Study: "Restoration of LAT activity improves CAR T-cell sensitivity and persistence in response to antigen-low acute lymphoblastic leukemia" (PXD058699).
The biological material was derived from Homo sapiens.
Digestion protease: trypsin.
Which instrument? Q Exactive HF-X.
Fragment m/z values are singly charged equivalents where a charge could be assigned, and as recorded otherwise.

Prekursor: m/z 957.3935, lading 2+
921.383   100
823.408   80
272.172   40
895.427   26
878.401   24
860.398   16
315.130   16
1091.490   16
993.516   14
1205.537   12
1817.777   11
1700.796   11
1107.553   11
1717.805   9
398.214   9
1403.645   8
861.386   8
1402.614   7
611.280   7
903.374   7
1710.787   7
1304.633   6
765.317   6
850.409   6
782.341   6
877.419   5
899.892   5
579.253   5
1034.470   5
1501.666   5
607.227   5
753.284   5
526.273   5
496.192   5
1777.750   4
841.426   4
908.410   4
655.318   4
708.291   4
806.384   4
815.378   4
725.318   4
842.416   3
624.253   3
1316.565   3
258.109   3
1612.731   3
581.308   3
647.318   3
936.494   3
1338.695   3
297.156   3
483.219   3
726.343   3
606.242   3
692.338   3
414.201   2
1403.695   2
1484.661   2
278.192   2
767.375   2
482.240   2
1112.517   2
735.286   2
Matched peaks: 272.172 y2, 496.192 y4, 624.253 y5, 753.284 y6, 921.383 y8, 1034.470 y9, 1091.490 y10, 1205.537 y11, 315.130 b3, 414.201 b4, 398.214 y4-98, 526.273 y5-98, 606.242 y5-18, 607.227 y5-17, 655.318 y6-98, 735.286 y6-18, 823.408 y8-98, 903.374 y8-18, 936.494 y9-98, 993.516 y10-98, 1107.553 y11-98, 1316.565 y12-17, 1402.614 y13-98, 1501.666 y14-98, 815.378 y15-98^2+, 483.219 b5-98, 611.280 b6-98, 725.318 b7-98, 782.341 b8-98, 895.427 b9-98, 908.410 parent-98^2+, 258.109 internal EQ
Candidates:
1. GEQVS[Phospho]QNGLPAEQGS[Phospho]PR (confidence 99%)
Chemical formula: C71H118N24O34P2
Monoisotopic mass: 1912.7718 Da
Precursor error: +0.4 ppm
Intensity explained: 70%
Bond coverage: 10 of 16
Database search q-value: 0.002
Organism: Homo sapiens
Order not fixed by the main ion series: G1-Q3, S5-Q6, P10-A11, G14-S15, P16-R17